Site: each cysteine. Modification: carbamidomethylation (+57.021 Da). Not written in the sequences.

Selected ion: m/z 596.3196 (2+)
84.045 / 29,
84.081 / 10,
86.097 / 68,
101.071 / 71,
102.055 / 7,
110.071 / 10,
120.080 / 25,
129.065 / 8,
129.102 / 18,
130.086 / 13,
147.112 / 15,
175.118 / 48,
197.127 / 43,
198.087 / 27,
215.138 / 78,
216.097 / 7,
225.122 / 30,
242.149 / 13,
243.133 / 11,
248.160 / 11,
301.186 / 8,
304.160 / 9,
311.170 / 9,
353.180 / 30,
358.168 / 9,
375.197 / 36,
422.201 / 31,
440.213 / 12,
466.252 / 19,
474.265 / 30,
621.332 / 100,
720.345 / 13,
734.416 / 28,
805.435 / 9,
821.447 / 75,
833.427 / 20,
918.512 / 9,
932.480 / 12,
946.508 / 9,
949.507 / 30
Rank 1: ELQSIFVAER [99%]
Chemical formula: C53H86N14O17 | Error: -4.1 ppm | Measured neutral mass: 1190.625 Da
Assignments: 84.045 (immonium E-H2O); 86.097 (immonium L/I); 101.071 (immonium Q); 102.055 (a1); 120.080 (immonium F); 175.118 (y1); 198.087 (QS-H2O internal); 215.138 (a2); 216.097 (QS internal); 225.122 (b2-H2O); 242.149 (LQ internal); 243.133 (b2); 304.160 (y2); 311.170 (y5²⁺); 353.180 (b3-H2O); 358.168 (y3-NH3); 375.197 (y3); 440.213 (b4-H2O); 466.252 (y8-H2O²⁺); 474.265 (y4); 621.332 (y5); 734.416 (y6); 821.447 (y7); 932.480 (y8-NH3); 949.507 (y8)

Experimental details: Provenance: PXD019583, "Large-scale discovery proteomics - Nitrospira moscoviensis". The sample derives from Nitrospira moscoviensis. The sample: run type: fraction series; strain: M-1; genome: NZ_CP011801.1; material: cells; medium: NOB mineral salts medium with nitrite; setting: membrane bioreactor, steady state; extract: soluble protein fraction, high pH reversed-phase fractionated; fraction: high pH fraction 8. For digestion, trypsin was used. The instrument in this experiment was Q Exactive.